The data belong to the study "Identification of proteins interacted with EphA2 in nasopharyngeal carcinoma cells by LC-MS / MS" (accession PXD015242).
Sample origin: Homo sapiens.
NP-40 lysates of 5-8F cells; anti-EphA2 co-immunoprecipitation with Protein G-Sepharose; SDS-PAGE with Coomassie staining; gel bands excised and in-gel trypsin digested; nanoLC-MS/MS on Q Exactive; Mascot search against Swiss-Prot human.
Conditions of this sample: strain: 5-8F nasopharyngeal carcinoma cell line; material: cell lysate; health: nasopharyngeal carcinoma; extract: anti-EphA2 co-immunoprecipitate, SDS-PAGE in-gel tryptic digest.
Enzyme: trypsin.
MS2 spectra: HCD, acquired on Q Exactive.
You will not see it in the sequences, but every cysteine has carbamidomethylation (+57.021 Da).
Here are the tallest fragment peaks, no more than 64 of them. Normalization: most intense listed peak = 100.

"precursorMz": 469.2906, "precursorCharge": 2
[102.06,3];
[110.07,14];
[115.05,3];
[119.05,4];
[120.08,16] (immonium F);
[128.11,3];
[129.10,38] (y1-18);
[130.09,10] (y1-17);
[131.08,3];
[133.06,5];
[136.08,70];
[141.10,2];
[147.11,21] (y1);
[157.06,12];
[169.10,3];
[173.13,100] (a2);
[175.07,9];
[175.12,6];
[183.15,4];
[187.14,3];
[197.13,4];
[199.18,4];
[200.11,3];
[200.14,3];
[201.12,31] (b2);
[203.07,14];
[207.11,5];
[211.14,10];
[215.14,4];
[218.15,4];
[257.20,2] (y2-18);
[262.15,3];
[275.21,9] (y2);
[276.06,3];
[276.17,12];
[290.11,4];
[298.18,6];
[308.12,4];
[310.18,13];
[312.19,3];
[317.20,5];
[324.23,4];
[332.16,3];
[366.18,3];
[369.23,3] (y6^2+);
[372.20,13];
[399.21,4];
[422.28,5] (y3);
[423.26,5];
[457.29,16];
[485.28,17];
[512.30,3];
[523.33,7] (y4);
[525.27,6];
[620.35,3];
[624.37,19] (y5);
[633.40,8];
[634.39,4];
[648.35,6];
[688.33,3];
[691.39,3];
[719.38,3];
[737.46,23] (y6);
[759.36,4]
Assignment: SLLTTFKK
Confidence: 0.99
Formula: C44H76N10O12 | Bonds covered: 6 of 7 | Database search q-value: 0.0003 | From protein: Terminal uridylyltransferase 7 (TUT7, Q5VYS8) | Position in protein: 1262-1269 | Species: Homo sapiens | Measured neutral mass: 936.567 Da | Residues whose order the peaks leave open: S1-L2